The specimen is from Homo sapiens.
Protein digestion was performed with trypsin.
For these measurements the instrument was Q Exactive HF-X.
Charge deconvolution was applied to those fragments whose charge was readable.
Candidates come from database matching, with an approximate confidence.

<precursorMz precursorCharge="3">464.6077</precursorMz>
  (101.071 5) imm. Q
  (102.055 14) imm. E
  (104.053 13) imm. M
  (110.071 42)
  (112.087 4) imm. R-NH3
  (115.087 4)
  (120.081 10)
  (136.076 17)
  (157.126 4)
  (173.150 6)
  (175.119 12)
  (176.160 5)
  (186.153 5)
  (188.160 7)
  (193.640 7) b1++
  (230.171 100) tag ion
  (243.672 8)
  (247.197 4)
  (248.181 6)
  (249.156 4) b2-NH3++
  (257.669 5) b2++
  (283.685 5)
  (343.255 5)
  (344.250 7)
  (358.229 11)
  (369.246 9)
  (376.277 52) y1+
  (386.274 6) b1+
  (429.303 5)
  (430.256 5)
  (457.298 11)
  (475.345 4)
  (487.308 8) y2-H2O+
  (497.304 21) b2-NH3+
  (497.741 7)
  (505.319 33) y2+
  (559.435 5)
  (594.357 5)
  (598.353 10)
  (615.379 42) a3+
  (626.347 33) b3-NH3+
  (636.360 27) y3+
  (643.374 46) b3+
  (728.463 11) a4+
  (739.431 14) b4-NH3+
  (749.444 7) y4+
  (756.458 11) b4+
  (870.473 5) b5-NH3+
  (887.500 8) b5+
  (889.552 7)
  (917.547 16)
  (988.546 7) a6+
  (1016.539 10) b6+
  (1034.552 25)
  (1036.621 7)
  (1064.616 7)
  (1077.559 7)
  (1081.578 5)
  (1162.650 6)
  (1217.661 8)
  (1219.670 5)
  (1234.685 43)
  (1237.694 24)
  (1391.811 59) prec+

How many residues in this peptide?
A total of 7 residues.

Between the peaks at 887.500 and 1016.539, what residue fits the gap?
The two peaks differ by 129.039; this matches glutamate (E), residue mass 129.043.

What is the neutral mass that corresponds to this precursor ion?
1390.801 Da, i.e. (m/z − 1.00728) × 3.

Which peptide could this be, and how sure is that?
(tmt)-RQELMEK(tmt)
Assignment confidence: near certain, 99%
Competing matches: none in contention

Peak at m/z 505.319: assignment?
At m/z 505.319: y2+, corresponding to the last 2 residues (EK), charge 1+.